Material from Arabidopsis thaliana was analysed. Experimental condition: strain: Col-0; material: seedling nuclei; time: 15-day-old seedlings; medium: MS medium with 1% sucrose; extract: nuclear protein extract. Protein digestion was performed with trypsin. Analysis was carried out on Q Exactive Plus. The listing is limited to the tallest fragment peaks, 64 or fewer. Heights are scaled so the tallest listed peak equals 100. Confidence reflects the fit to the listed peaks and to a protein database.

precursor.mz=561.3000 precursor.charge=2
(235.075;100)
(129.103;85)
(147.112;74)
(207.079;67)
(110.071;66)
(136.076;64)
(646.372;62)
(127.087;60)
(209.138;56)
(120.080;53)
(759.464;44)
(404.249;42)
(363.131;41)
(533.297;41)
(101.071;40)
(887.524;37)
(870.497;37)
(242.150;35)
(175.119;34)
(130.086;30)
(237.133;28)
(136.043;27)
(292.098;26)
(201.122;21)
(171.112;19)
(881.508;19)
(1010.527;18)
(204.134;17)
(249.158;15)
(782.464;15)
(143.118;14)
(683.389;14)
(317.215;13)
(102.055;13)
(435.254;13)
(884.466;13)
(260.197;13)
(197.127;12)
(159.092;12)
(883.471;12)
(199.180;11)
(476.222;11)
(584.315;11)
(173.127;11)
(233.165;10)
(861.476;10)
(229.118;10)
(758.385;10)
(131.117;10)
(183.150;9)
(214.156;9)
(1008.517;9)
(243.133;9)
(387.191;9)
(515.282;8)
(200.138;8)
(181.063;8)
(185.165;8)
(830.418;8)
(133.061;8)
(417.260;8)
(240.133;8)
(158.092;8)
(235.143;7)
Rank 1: AM(+31.99)QLLESGLK, 0.85; or none of these, 0.15
Chemical formula: C47H84N12O17S; Explained intensity: 48%; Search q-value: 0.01; Residues the ladder does not order: A1-M2
Matched peaks:
b(2)	235.08
y(1)-H2O	129.10
y(1)	147.11
a(2)	207.08
y(6)	646.37
y(7)	759.46
y(4)	404.25
b(3)	363.13
y(5)	533.30
imm. Q	101.07
y(8)	887.52
y(8)-NH3	870.50
y(1)-NH3	130.09
y(3)	317.22
imm. E	102.06
y(8)-H2O^2	435.25
y(2)	260.20
b(4)	476.22
y(5)-H2O	515.28